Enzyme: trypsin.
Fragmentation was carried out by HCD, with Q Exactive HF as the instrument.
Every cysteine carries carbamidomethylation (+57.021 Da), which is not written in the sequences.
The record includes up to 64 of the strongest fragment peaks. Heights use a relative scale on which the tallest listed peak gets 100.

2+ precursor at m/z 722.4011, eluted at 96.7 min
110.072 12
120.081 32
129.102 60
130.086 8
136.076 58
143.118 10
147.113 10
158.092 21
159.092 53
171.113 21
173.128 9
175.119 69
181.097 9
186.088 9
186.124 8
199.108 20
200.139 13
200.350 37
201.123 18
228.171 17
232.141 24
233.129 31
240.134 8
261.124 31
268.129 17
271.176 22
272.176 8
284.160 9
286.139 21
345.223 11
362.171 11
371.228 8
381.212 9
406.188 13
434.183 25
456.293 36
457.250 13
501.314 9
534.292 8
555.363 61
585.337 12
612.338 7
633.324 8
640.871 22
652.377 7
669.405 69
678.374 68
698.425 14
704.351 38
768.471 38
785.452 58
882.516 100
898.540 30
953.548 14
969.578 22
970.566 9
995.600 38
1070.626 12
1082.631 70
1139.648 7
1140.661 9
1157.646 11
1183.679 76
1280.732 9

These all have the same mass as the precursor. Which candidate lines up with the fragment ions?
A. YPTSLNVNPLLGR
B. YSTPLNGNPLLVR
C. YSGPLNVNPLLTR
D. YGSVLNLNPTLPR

Selected: A, YPTSLNVNPLLGR. Count the b and y ions that match: 14 for A, 6 for B, 3 for C and 4 for D.

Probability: 0.99
Fragment assignments:
  175.119 y1
  232.141 y2
  345.223 y3
  555.363 y5
  669.405 y6
  768.471 y7
  882.516 y8
  995.600 y9
  1082.631 y10
  1183.679 y11
  1280.732 y12
  640.871 y12(2+)
  261.124 b2
  362.171 b3
  158.092 y1-NH3
  652.377 y6-NH3
  233.129 a2
  143.118 int. LG-CO
  171.113 int. LG
  173.128 int. SL-CO
  181.097 int. PT-H2O
  199.108 int. PT
  201.123 int. SL
  268.129 int. PTS-H2O
  286.139 int. PTS
  612.338 int. PTSLNV
  136.076 immonium Y